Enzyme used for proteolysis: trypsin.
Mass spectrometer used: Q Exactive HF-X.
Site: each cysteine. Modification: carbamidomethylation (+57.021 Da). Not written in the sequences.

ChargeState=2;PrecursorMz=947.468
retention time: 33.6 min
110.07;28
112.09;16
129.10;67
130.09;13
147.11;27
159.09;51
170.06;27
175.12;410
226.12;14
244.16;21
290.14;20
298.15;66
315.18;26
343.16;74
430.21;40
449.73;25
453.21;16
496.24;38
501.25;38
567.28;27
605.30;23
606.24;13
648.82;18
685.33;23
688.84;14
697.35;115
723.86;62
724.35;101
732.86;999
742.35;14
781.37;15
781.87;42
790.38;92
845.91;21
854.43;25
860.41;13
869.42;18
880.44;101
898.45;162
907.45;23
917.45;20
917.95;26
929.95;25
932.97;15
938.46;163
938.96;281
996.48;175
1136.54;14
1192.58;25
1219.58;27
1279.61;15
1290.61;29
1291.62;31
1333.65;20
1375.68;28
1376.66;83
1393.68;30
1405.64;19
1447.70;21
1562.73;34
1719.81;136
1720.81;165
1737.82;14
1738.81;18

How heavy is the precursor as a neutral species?
1892.921 Da = 2 × (m/z − 1.00728).

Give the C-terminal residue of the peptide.
Residue: arginine (R).

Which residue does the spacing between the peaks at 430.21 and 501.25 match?
The residue mass of alanine (A) is 71.04, which matches the gap of 71.04.

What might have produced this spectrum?
WKDAPSPVDAAFRYDR (99%)

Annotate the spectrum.
112.09 (immonium R-NH3); 159.09 (immonium W); 175.12 (y1); 290.14 (y2); 298.15 (b2-NH3); 315.18 (b2); 430.21 (b3); 453.21 (y3); 496.24 (int PSPVD); 501.25 (b4); 567.28 (int PSPVDA); 605.30 (y10++); 648.82 (y11++); 685.33 (b6); 697.35 (y12++); 723.86 (y13-H2O++); 724.35 (y13-NH3++); 732.86 (y13++); 781.37 (y14-H2O++); 781.87 (y14-NH3++); 790.38 (y14++); 845.91 (y15-NH3++); 854.43 (y15++); 860.41 (b15++); 880.44 (y7-H2O); 898.45 (y7); 938.46 (parent-H2O++); 938.96 (parent-NH3++); 996.48 (b9); 1192.58 (y10-NH3); 1279.61 (y11-NH3); 1375.68 (y12-H2O); 1376.66 (y12-NH3); 1393.68 (y12); 1447.70 (y13-NH3); 1562.73 (y14-NH3); 1719.81 (b15); 1720.81 (b15 iso1)

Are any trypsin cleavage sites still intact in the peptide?
2, on the C-terminal side of K2 and R13.

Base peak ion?
That's y13++ at m/z 732.86, in other words the last 13 residues (APSPVDAAFRYDR), charge 2+.

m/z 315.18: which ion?
Peak at m/z 315.18, assigned b2: the first 2 residues (WK), charge 1+.

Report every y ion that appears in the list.
y1, y2, y3, y7, y10, y11, y12, y13, y14 and y15.